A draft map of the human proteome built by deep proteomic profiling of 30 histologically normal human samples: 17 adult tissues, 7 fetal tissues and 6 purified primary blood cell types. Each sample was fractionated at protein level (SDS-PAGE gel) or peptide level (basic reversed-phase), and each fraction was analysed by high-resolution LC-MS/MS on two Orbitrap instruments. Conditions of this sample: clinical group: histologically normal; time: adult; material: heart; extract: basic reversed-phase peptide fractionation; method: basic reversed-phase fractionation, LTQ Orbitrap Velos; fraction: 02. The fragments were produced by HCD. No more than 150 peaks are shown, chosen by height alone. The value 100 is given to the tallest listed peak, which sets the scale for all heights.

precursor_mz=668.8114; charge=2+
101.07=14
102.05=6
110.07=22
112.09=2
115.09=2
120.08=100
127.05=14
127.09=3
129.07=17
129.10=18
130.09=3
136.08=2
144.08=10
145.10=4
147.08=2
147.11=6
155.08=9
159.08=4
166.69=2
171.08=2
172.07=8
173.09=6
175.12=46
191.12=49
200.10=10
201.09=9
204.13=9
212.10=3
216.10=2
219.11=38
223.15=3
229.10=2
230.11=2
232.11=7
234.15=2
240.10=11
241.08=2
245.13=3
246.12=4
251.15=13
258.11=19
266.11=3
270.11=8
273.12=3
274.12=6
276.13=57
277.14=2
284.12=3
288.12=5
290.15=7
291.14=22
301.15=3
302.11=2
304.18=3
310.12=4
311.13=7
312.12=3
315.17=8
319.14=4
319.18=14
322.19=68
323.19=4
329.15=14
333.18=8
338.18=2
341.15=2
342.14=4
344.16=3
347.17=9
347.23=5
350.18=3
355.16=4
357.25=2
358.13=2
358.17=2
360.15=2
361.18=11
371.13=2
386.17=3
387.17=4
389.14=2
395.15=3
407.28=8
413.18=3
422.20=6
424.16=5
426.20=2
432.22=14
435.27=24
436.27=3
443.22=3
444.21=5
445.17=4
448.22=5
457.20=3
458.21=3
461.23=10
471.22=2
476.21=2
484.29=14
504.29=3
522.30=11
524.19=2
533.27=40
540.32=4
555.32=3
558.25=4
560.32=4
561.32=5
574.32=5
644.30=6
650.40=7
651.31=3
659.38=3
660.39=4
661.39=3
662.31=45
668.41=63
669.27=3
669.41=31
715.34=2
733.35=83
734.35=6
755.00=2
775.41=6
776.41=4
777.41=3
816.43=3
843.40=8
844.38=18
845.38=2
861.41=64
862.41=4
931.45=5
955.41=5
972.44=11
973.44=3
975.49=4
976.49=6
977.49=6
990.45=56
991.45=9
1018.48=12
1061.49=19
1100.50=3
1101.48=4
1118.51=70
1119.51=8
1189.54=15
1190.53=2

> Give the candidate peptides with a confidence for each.
1. FAGAEQAETAAN[Deamidated]R (confidence 0.99)

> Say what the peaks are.
- y1 +R, 175.12
- y2 +N[Deamidated], 290.15
- y3 +A, 361.18
- y4 +A, 432.22
- y5 +T, 533.27
- y6 +E, 662.31
- y7 +A, 733.35
- y8 +Q, 861.41
- y9 +E, 990.45
- y10 +A, 1061.49
- y11 +G, 1118.51
- y12 +A, 1189.54
- b2 +FA, 219.11
- b3 +G, 276.13
- b4 +A, 347.17
- b5 +E, 476.21
- y2-NH3, 273.12
- y3-NH3, 344.16
- y6-H2O, 644.30
- y7-H2O, 715.34
- y7-H2O^2+, 358.17
- y8-H2O, 843.40
- y8-NH3, 844.38
- y8-H2O^2+, 422.20
- y9-H2O, 972.44
- y11-H2O, 1100.50
- y11-NH3, 1101.48
- a2, 191.12
- a4, 319.18
- a5, 448.22
- int AG, 129.07
- int TA-CO, 145.10
- int TA-H2O, 155.08
- int TA, 173.09
- int QA, 200.10
- int AE, 201.09
- int EQ-CO, 230.11
- int EQ-H2O, 240.10
- int EQ, 258.11
- int AEQ-H2O, 311.13
- int AEQ, 329.15
- int GAEQ, 386.17
- immonium Q, 101.07
- immonium E, 102.05
- immonium R-NH3, 112.09
- immonium F, 120.08
- b3 13C, 277.14
- y7 13C, 734.35
- y8-NH3 13C, 845.38
- y8 13C, 862.41
- y9-H2O 13C, 973.44
- y9 13C, 991.45
- y11 13C, 1119.51

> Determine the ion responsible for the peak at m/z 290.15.
The peak at m/z 290.15 comes from y2, that is, the last 2 residues (NR), charge 1+.

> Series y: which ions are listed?
y1, y2, y3, y4, y5, y6, y7, y8, y9, y10, y11 and y12.